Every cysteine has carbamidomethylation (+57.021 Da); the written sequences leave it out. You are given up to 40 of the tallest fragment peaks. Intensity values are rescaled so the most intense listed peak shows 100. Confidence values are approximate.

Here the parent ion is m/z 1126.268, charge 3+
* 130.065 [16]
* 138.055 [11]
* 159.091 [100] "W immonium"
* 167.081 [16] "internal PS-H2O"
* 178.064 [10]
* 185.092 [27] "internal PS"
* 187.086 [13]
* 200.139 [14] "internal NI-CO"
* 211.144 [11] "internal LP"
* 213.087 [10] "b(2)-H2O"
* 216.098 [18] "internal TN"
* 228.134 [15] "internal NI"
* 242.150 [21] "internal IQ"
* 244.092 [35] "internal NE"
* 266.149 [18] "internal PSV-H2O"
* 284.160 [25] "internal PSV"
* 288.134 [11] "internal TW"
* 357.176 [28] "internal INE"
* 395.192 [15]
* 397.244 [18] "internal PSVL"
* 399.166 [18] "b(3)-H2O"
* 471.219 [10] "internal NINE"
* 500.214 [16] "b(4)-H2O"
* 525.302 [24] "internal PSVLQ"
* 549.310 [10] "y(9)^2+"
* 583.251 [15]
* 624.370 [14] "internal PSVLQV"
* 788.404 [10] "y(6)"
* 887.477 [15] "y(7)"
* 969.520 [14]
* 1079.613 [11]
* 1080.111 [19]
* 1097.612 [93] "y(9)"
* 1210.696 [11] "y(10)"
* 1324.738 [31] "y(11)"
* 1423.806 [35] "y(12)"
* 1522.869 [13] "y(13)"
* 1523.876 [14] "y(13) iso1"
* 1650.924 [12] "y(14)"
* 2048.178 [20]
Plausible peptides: {"ETWTTNINEIQPSVLQVVNLPIVERPVCK": 0.90}
PTMs: only the fixed ones | Formula: C150H246N40O46S | Calculated mass: 3375.7861 Da | Share of listed intensity explained: 83% | Species: Rattus norvegicus | Measured neutral mass: 3375.782 Da | Residues the ladder does not order: E1-L15, P21-I22, E24-K29

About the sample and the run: This sample is of Rattus norvegicus origin. Experimental condition: method: nanoLC-MS/MS, data-dependent acquisition, label-free. For digestion, trypsin was used.